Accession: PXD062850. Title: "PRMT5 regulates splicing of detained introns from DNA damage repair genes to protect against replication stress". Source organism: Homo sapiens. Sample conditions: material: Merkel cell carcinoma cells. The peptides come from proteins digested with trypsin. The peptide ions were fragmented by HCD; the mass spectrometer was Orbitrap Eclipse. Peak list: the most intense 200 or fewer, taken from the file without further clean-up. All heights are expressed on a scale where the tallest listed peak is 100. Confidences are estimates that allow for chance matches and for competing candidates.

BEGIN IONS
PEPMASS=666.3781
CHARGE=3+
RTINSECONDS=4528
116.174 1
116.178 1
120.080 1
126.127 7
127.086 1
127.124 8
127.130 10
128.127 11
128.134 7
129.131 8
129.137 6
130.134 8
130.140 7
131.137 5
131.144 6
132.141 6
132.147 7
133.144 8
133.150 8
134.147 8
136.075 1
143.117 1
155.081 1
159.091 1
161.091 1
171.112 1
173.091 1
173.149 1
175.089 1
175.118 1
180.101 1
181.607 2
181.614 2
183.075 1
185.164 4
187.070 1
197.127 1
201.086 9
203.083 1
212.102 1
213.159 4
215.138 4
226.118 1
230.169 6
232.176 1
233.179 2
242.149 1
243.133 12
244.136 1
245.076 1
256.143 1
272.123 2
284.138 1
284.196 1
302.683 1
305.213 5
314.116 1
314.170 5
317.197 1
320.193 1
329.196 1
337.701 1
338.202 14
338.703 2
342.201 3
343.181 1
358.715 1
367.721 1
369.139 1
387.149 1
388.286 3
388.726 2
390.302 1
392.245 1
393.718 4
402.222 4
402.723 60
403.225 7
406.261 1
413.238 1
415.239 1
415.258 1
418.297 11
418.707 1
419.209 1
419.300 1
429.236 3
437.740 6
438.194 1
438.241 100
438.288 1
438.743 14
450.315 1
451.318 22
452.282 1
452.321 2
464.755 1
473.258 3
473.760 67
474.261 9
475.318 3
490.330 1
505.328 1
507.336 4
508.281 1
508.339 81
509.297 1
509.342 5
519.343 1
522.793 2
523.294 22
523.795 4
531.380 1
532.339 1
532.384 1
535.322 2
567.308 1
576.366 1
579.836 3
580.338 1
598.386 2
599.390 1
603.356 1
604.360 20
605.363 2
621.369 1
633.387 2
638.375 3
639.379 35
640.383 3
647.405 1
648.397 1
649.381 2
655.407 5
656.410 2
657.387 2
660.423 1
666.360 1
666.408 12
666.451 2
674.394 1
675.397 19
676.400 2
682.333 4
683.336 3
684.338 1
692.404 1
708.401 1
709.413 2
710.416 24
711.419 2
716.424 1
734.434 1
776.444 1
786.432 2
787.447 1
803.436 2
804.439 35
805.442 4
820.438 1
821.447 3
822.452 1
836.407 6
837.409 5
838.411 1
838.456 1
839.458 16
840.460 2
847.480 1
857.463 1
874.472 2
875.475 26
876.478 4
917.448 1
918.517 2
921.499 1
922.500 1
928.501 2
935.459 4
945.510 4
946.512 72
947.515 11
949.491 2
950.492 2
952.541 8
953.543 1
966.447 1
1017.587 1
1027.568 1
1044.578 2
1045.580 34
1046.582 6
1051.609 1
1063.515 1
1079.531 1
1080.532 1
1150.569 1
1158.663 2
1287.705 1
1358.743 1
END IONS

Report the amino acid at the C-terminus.
K (lysine).

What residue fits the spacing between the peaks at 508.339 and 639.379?
Subtraction gives 131.040, which matches the residue mass of methionine (M) (131.040).

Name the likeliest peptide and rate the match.
[+304.2071]-IGEAEAAVIEAMGK[+304.2071] (prob. 99%)

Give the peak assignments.
126.13,reporter
127.12,reporter
127.13,reporter
128.13,reporter
128.13,reporter
129.13,reporter
129.14,reporter
130.13,reporter
130.14,reporter
131.14,reporter
131.14,reporter
132.14,reporter
132.15,reporter
133.14,reporter
133.15,reporter
134.15,reporter
143.12,internal-AV-CO
171.11,internal-AV
173.09,internal-EA-CO
175.09,internal-AM-CO
183.08,internal-EA-H2O
185.16,internal-VI-CO
187.07,internal-GE
201.09,internal-EA
203.08,internal-AM
213.16,internal-VI
215.14,internal-IE-CO
242.15,internal-AAV
243.13,internal-IE
244.14,internal-IE isotope
272.12,internal-AEA
284.20,internal-AVI
305.21,cleaved tag
314.17,internal-IEA
320.19,y3 2+
342.20,internal-VIE
387.15,internal-GEAE
390.30,a1
413.24,internal-AVIE
418.30,b1
419.30,b1 isotope
451.32,y1
452.32,y1 isotope
475.32,b2
490.33,y2-H2O
508.34,y2
509.34,y2 isotope
576.37,a3
604.36,b3
605.36,b3 isotope
621.37,y3-H2O
639.38,y3
640.38,y3 isotope
647.41,a4
657.39,b4-H2O
675.40,b4
676.40,b4 isotope
692.40,y4-H2O
710.42,y4
711.42,y4 isotope
776.44,a5
786.43,b5-H2O
804.44,b5
805.44,b5 isotope
821.45,y5-H2O
822.45,y5-H2O isotope
839.46,y5
840.46,y5 isotope
847.48,a6
857.46,b6-H2O
875.48,b6
876.48,b6 isotope
918.52,a7
928.50,b7-H2O
946.51,b7
947.52,b7 isotope
952.54,y6
953.54,y6 isotope
1017.59,a8
1027.57,b8-H2O
1045.58,b8
1046.58,b8 isotope
1051.61,y7
1158.66,b9
1287.71,b10
1358.74,b11